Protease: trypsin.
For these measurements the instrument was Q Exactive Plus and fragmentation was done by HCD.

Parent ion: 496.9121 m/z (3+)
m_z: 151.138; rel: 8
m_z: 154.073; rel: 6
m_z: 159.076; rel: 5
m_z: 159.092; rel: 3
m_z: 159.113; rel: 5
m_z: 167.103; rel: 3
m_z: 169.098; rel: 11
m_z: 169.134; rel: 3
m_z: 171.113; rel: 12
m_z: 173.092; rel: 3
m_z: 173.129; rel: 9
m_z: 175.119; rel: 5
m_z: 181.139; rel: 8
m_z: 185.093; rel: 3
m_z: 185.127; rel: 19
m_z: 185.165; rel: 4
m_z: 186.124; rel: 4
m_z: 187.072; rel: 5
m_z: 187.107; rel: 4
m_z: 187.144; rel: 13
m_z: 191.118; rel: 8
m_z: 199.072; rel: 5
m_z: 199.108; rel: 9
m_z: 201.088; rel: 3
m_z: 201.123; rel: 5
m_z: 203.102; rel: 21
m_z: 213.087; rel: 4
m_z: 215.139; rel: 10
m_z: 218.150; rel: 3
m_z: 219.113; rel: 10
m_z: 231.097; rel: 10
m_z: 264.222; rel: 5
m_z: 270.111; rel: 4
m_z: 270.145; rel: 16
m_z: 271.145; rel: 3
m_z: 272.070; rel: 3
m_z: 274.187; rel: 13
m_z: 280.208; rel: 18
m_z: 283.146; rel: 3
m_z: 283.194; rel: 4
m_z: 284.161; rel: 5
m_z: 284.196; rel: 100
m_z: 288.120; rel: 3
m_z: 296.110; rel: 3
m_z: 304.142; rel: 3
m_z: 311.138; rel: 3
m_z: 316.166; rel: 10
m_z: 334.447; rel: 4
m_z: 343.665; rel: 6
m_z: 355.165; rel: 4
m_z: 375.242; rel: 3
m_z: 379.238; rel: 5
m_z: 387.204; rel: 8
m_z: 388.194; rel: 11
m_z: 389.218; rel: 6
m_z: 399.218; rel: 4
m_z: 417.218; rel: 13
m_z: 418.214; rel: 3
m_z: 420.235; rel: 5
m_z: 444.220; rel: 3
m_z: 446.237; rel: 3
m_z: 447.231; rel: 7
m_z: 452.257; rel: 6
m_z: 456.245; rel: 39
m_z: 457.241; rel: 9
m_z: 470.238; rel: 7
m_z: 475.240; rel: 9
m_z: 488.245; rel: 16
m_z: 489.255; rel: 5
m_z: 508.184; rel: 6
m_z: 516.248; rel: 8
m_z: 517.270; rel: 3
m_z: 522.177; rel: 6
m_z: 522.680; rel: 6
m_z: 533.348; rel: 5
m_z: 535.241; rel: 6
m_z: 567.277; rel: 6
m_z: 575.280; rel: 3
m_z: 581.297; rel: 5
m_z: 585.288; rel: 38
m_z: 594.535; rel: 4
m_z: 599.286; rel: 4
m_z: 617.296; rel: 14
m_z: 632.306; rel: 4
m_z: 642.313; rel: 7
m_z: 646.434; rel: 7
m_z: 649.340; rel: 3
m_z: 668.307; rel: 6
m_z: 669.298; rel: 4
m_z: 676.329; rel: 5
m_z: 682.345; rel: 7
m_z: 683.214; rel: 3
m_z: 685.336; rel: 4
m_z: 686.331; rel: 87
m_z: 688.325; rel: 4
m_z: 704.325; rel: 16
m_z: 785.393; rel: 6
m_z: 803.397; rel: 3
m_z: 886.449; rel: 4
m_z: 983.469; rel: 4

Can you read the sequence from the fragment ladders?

At charge 3+, a precursor m/z of 496.9121 gives a neutral mass of 1487.714 Da.

y series (read from the C-terminus; start 19.018, water plus a proton):
y1 185.127: +166.109 = R(+10.01)
y2 284.196: +99.069 = V
y3 399.218: +115.022 = D
y4 456.245: +57.027 = G
y5 585.288: +129.043 = E
y6 686.331: +101.043 = T
y7 785.393: +99.062 = V
Final y -> MH+: 703.33 = an unread stretch

The b ions, taken from the N-terminus, build up from a proton (1.007):
b2 199.108: +198.101 = a gap consistent with P + T
b3 270.145: +71.037 = A
b4 417.218: +147.073 = F
b5 488.245: +71.027 = A
b6 617.296: +129.051 = E
b7 704.325: +87.029 = S
b8 803.397: +99.072 = V

Sequence with mass gaps: [198.101 Da]AFAESVTEGDVR(+10.01).

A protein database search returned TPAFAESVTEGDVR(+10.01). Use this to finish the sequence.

198.101: TP, 198.100 by calculation
The peptide's calculated mass is 1487.713 Da.

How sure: 0.99
Peak identities:
185.127	y1
284.196	y2
399.218	y3
456.245	y4
585.288	y5
686.331	y6
343.665	y6^2+
785.393	y7
199.108	b2
270.145	b3
417.218	b4
488.245	b5
617.296	b6
704.325	b7
803.397	b8
567.277	y5-H2O
669.298	y6-NH3
983.469	y9-H2O
685.336	y13-H2O^2+
470.238	b5-H2O
599.286	b6-H2O
171.113	a2
389.218	a4
676.329	a7
159.076	internal-EG-CO
159.113	internal-SV-CO
169.098	internal-PA
173.092	internal-AE-CO
173.129	internal-VT-CO
187.072	internal-EG
187.107	internal-SV
191.118	internal-AF-CO
201.088	internal-AE
201.123	internal-VT
203.102	internal-TE-CO
213.087	internal-TE-H2O
219.113	internal-AF
231.097	internal-TE
270.111	internal-AES-H2O
288.120	internal-AES
316.166	internal-PAF
387.204	internal-PAFA
516.248	internal-PAFAE